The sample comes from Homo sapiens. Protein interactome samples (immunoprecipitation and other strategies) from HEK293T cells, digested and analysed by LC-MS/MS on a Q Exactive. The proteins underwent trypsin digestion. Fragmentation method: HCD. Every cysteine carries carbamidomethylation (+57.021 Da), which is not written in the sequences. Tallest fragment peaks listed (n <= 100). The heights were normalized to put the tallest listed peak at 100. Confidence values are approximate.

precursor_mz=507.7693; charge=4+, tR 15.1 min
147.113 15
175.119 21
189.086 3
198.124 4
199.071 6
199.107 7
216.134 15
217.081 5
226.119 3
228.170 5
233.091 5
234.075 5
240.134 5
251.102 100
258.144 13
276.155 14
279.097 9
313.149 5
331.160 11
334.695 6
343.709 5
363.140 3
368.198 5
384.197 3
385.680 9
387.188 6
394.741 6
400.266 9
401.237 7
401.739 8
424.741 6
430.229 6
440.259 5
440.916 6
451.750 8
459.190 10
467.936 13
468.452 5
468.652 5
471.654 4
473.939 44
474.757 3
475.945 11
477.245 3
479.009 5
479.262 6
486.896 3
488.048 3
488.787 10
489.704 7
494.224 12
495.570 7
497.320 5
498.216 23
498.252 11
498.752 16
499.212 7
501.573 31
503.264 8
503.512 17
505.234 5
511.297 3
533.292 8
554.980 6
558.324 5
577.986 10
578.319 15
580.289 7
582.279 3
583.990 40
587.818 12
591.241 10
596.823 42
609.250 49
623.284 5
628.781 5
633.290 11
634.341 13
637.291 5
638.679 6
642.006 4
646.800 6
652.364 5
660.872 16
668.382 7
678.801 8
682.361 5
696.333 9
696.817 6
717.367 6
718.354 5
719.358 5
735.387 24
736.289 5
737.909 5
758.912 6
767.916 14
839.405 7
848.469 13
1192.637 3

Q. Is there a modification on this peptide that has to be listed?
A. The answer is no.

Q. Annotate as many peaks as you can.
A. {"y1 +K": 147.113, "y2 +E": 276.155, "y4 +KE": 533.292, "y5 +T": 634.341, "y6 +T": 735.387, "y6(2+)": 368.198, "y7 +L": 848.469, "y7(2+)": 424.741, "y8(2+) +K": 488.787, "y10 +SE": 1192.637, "y10(2+)": 596.823, "y11(2+) +K": 660.872, "y11(3+)": 440.916, "y12(3+) +V": 473.939, "y13(2+) +D": 767.916, "y14(3+) +K": 554.980, "y15(3+) +S": 583.990, "y16(4+) +Y": 479.009, "b2 +DY": 279.097, "b4 +SK": 494.224, "b5 +D": 609.250, "y2-H2O": 258.144, "y3-H2O": 387.188, "y6-NH3": 718.354, "y10-H2O(2+)": 587.818, "y11-NH3(2+)": 652.364, "y13-H2O(2+)": 758.912, "b5-H2O": 591.241, "b10-NH3(2+)": 582.279, "a2": 251.102, "precursor-H2O(4+)": 503.264, "precursor-NH3(4+)": 503.512, "internal SE-CO": 189.086, "internal SK-H2O": 198.124, "internal SE-H2O": 199.071, "internal SK": 216.134, "internal SE": 217.081, "internal VK": 228.170, "internal SKD-H2O": 313.149, "internal SKD": 331.160, "internal SKDV": 430.229, "y16(4+) iso1": 479.262}

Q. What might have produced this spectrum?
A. DYSKDVKSEKLTTKEEK
Probability correct: 0.99
Not ruled out: -